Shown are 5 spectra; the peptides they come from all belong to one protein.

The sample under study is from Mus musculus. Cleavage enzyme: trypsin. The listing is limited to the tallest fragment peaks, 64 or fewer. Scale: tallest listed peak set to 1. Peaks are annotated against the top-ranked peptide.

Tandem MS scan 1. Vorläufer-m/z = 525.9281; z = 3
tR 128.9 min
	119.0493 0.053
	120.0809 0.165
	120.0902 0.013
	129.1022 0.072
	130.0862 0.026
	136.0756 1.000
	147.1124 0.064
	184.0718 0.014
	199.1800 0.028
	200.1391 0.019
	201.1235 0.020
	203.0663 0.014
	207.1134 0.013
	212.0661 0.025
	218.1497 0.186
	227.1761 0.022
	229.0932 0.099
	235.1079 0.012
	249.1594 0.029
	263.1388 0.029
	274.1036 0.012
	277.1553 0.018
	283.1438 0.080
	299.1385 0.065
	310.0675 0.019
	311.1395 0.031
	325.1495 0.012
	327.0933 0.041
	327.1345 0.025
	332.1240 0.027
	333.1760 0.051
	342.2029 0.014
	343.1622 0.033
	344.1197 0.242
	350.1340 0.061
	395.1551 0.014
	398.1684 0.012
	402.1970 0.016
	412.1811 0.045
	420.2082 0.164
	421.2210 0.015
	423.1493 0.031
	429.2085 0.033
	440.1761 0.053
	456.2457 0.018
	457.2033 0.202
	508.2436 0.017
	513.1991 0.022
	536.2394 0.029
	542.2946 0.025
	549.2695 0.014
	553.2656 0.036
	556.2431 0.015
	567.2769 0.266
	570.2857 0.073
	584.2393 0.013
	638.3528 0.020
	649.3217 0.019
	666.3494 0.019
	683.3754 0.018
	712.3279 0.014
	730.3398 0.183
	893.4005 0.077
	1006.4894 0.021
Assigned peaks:
- 120.0809: imm(F)
- 129.1022: y1-18
- 130.0862: y1-17
- 136.0756: imm(Y)
- 147.1124: y1
- 199.1800: int LI-28
- 200.1391: y2-18
- 201.1235: y2-17
- 203.0663: int SD
- 207.1134: int FS-28
- 212.0661: b2-17
- 218.1497: y2
- 227.1761: int LI
- 229.0932: b2
- 235.1079: int FS
- 249.1594: int LY-28
- 274.1036: int SDA
- 277.1553: int LY
- 283.1438: int YF-28
- 299.1385: int YY-28
- 311.1395: int YF
- 327.0933: b3-17
- 327.1345: int YY
- 332.1240: int FSD-18
- 333.1760: y3
- 342.2029: int DLI
- 343.1622: int NDL
- 344.1197: b3
- 350.1340: int FSD
- 398.1684: int YFS
- 402.1970: y4-18
- 420.2082: y4
- 429.2085: a4
- 440.1761: b4-17
- 456.2457: int NDLI
- 457.2033: b4
- 513.1991: int YFSD
- 542.2946: a5
- 549.2695: y5-18
- 553.2656: b5-17
- 567.2769: y5
- 570.2857: b5
- 666.3494: b6-17
- 683.3754: b6
- 712.3279: y6-18
- 730.3398: y6
- 893.4005: y7
- 1006.4894: y8
Sequence: NNDLILYYFSDAK (confidence 0.99)

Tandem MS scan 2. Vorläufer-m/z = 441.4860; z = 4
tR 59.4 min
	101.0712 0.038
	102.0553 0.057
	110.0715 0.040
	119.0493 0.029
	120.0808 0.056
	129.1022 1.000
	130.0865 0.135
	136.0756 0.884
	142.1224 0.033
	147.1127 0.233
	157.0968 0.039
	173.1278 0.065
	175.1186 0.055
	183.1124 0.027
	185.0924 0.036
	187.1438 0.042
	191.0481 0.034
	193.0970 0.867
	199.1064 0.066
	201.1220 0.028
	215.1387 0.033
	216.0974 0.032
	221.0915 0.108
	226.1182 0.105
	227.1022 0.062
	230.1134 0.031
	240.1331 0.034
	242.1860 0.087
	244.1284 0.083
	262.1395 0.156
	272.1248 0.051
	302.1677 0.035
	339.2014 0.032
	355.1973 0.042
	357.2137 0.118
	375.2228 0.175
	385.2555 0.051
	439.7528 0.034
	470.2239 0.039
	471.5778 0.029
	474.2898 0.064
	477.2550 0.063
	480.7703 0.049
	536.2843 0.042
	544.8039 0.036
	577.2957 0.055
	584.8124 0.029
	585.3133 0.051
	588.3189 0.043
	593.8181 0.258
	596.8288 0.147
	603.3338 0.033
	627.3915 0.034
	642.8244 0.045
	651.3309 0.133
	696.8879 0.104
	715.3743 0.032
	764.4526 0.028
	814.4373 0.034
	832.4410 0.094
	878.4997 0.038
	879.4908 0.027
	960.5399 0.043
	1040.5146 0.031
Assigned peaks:
- 101.0712: imm(Q)
- 102.0553: imm(E)
- 129.1022: y1-18
- 130.0865: y1-17
- 136.0756: imm(Y)
- 147.1127: y1
- 193.0970: a2
- 199.1064: int PE-28
- 221.0915: b2
- 227.1022: int PE
- 230.1134: int TQ
- 242.1860: int LK
- 244.1284: y2-18
- 262.1395: y2
- 302.1677: y5^2+
- 355.1973: int PEK
- 357.2137: y3-18
- 375.2228: y3
- 470.2239: int KDPE
- 474.2898: y4
- 477.2550: y12^3+
- 480.7703: y8^2+
- 536.2843: y9-18^2+
- 577.2957: b5
- 584.8124: y10-18^2+
- 593.8181: y10^2+
- 603.3338: y5
- 642.8244: y11-17^2+
- 651.3309: y11^2+
- 715.3743: y12^2+
- 832.4410: y7
- 960.5399: y8
Sequence: GYLKDPEKTQEVLDK (confidence 0.99)

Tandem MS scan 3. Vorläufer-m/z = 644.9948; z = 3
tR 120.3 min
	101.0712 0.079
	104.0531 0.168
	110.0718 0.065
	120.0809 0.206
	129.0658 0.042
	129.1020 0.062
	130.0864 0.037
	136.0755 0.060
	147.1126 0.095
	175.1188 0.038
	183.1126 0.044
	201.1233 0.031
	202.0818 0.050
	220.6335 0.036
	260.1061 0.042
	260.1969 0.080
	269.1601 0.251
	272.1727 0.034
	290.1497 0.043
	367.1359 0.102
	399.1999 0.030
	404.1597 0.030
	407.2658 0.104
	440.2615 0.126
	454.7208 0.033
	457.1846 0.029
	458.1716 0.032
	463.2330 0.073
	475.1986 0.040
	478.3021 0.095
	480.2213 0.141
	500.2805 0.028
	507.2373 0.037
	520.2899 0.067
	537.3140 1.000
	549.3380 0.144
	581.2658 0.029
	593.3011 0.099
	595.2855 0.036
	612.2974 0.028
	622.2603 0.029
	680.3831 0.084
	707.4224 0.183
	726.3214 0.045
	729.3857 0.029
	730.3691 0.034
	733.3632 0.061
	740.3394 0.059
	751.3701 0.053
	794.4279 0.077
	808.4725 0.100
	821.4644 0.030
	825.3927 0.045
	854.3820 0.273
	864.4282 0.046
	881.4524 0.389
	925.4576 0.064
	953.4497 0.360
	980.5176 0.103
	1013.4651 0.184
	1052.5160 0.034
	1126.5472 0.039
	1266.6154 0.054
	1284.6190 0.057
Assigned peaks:
- 101.0712: a2
- 104.0531: imm(M)
- 110.0718: imm(H)
- 120.0809: imm(F)
- 129.0658: b2
- 129.1020: y1-18
- 130.0864: y1-17
- 147.1126: y1
- 202.0818: int SN
- 260.1061: b3
- 260.1969: y2
- 290.1497: int AAF
- 404.1597: int SNMA
- 407.2658: y3
- 478.3021: y4
- 549.3380: y5
- 680.3831: y6
- 730.3691: y13^2+
- 740.3394: b7
- 794.4279: y7
- 854.3820: b8
- 864.4282: y8-17
- 881.4524: y8
- 925.4576: a9
- 953.4497: b9
- 980.5176: y9
- 1052.5160: b10
Sequence: GAMLTHENVVSNMAAFLK (confidence 0.99)
Probably mixed in: DNHLLGTFDLTGIPPAPR/3 at m/z 645.34, with y1 175.1188, y2 272.1727, b3 367.1359, y4 440.2615, b4 480.2213, y5 537.3140, b5 593.3011, y7 707.4224, b7 751.3701, y8 808.4725, b9 1013.4651, b10 1126.5472, b12 1284.6190

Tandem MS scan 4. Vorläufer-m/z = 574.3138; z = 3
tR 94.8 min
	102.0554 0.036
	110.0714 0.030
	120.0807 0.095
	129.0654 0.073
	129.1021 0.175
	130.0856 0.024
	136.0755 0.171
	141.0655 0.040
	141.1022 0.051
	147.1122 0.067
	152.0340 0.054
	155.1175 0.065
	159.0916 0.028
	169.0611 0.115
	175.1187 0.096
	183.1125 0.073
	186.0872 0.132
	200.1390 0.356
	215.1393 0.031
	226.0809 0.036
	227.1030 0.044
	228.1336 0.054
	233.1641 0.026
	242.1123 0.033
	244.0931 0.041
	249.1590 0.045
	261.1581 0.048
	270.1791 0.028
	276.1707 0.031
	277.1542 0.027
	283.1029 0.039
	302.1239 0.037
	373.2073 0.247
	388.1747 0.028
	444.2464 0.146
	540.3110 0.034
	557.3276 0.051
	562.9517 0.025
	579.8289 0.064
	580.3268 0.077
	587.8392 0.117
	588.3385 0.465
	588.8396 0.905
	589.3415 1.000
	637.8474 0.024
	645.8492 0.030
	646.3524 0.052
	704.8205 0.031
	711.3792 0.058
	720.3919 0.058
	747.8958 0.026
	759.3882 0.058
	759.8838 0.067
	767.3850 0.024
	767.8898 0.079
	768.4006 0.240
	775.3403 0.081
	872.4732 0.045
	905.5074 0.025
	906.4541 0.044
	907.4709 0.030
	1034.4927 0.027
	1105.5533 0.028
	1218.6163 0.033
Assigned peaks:
- 102.0554: imm(E)
- 120.0807: imm(F)
- 129.1021: y1-18
- 130.0856: y1-17
- 136.0755: imm(Y)
- 147.1122: y1
- 200.1390: a2
- 228.1336: b2
- 373.2073: y3
- 444.2464: y4
- 557.3276: y5
- 720.3919: y6
- 906.4541: y8
- 1105.5533: y10
Sequence: NIFKLAQGEYIAPEK (confidence 0.99)

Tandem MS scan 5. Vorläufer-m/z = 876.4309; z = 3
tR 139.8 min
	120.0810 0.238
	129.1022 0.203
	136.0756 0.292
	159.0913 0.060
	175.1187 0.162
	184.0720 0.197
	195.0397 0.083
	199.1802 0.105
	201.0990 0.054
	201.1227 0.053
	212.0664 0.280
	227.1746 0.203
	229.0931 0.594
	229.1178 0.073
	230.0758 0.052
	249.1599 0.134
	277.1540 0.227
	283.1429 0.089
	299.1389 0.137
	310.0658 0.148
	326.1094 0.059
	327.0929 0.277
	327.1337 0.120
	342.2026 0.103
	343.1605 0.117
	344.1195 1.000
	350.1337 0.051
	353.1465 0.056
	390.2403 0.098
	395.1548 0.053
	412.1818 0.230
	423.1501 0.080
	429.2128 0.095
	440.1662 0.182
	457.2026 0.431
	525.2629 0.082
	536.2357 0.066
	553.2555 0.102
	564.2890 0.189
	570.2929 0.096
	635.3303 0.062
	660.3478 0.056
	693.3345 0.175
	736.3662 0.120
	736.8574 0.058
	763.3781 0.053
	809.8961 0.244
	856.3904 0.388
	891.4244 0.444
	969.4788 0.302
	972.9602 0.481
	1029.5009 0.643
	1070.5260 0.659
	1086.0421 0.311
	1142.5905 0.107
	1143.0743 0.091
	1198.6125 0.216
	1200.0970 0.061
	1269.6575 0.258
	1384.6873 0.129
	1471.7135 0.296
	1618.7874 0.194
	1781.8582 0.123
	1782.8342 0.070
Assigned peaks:
- 120.0810: imm(F)
- 136.0756: imm(Y)
- 175.1187: y1
- 199.1802: int LI-28
- 201.0990: a2
- 201.1227: int DL-28
- 212.0664: b2-17
- 227.1746: int LI
- 229.0931: b2
- 229.1178: int DL
- 230.0758: int ND
- 249.1599: int LY-28
- 277.1540: int LY
- 299.1389: int YY-28
- 326.1094: b3-18
- 327.0929: b3-17
- 327.1337: int YY
- 342.2026: int DLI
- 343.1605: int NDL
- 344.1195: b3
- 350.1337: int FSD
- 390.2403: int ILY
- 457.2026: b4
- 553.2555: b5-17
- 564.2890: y4
- 570.2929: b5
- 635.3303: y10^2+
- 693.3345: y5
- 736.3662: y12^2+
- 809.8961: y13^2+
- 856.3904: y6
- 891.4244: y14^2+
- 969.4788: y7
- 972.9602: y15^2+
- 1029.5009: y16^2+
- 1070.5260: y8
- 1086.0421: y17^2+
- 1142.5905: y18^2+
- 1198.6125: y9
- 1200.0970: y19^2+
- 1269.6575: y10
- 1384.6873: y11
- 1471.7135: y12
- 1618.7874: y13
- 1781.8582: y14
Sequence: NNDLILYYFSDAKTLYENFQR (confidence 0.99)

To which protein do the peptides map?
Long-chain-fatty-acid--CoA ligase 5 (Acsl5, Q8JZR0).

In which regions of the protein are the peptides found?
NNDLILYYFSDAK (63-75), NNDLILYYFSDAKTLYENFQR (63-83), GAMLTHENVVSNMAAFLK (270-287), GYLKDPEKTQEVLDK (503-517), NIFKLAQGEYIAPEK (543-557).

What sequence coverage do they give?
The covered part amounts to 69 of 683 residues (10%).